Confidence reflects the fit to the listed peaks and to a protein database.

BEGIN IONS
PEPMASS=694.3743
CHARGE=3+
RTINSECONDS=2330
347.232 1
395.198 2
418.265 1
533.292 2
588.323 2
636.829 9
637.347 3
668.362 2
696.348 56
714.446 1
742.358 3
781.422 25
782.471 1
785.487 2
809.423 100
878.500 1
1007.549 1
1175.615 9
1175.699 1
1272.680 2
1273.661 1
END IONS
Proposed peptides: {"RGYGVYLPPAEEFAIASLK": "90%"}
Modifications: none
Calculated monoisotopic mass: 2080.0993 Da
Precursor error: +0.8 ppm
Matched intensity: 84%
Bonds covered: 8 of 18
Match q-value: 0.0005
Species: Corchorus olitorius
Neutral mass: 2080.101 Da
Order taken from the database: R1-V5, P9-A10, E12-I15, S17-K19
Explained peaks:
347.23 y3
395.20 internal PPAE
418.27 y4
533.29 b5
588.32 y11++
636.83 y12++
668.36 a6
696.35 b6
809.42 b7
878.50 y8
1007.55 y9
1175.62 y11
1272.68 y12

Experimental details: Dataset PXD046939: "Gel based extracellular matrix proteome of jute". The sample was prepared from Corchorus olitorius. Sample details: strain: O-4; material: seedling. The sample was digested using trypsin. Instrument of acquisition: TripleTOF 6600.